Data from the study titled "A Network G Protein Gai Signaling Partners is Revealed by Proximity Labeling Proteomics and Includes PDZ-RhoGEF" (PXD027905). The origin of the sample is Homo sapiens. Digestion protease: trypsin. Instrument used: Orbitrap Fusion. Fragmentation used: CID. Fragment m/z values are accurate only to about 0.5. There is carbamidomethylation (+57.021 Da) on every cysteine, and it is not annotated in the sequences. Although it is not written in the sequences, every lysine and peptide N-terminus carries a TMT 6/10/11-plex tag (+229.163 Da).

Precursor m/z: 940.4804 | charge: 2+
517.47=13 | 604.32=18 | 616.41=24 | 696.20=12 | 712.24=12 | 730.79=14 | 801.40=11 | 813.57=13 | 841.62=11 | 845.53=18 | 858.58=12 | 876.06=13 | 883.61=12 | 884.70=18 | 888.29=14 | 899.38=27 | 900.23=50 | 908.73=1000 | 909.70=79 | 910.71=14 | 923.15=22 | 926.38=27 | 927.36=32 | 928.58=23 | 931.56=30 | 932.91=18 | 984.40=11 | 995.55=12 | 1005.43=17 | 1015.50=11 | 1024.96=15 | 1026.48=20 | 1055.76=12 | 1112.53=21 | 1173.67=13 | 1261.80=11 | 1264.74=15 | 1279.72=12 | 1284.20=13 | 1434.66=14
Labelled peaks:
- 616.41: b4
Candidate peptides:
1) ESAVGQM(ox)GWSGGLSLR 90%
Mods: oxidation on M7; Matched intensity: 1%; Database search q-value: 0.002; Source protein: 182 kDa tankyrase-1-binding protein (TNKS1BP1, Q9C0C2); Protein positions: 1186-1201; Neutral mass: 1878.946 Da; Order taken from the database: E1-V4, G5-R16